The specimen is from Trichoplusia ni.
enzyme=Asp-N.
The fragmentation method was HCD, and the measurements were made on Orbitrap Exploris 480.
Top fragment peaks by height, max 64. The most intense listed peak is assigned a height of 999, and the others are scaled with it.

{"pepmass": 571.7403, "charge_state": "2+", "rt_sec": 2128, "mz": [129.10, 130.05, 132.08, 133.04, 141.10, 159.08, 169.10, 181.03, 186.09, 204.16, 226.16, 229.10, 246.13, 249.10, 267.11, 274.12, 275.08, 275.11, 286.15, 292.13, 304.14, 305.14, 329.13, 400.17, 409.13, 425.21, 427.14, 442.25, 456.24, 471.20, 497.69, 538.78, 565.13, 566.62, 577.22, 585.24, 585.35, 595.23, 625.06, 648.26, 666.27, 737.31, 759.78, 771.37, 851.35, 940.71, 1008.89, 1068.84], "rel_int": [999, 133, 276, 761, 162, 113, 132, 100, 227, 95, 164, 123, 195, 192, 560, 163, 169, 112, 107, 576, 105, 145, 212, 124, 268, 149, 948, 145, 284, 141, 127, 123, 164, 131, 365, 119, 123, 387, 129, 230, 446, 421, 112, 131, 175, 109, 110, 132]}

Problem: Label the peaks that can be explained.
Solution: 292.13 -> y2 +C(+57.02)L | 267.11 -> b2 +EH | 427.14 -> b3 +C(+57.02) | 595.23 -> b5 +PA | 666.27 -> b6 +A | 737.31 -> b7 +A | 851.35 -> b8 +N | 274.12 -> y2-H2O | 249.10 -> b2-H2O | 409.13 -> b3-H2O | 577.22 -> b5-H2O | 648.26 -> b6-H2O | 141.10 -> int(PA-CO) | 169.10 -> int(PA) | 186.09 -> int(AN) | 275.08 -> int(NC(+57.02)) | 329.13 -> int(C(+57.02)PA) | 400.17 -> int(C(+57.02)PAA) | 425.21 -> int(PAAAN) | 585.24 -> int(PAAANC(+57.02)) | 133.04 -> immonium C(cam)

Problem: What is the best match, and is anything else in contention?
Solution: EHC(+57.02)PAAANC(+57.02)L (prob. 99%)

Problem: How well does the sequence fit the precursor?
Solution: Expected m/z 571.7395; deviation +1.4 ppm.

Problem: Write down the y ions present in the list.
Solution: y2.

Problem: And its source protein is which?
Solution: Rho GTPase-activating protein 190 isoform X1 (LOC113498072, A0A7E5VZJ4), residues 582 to 591.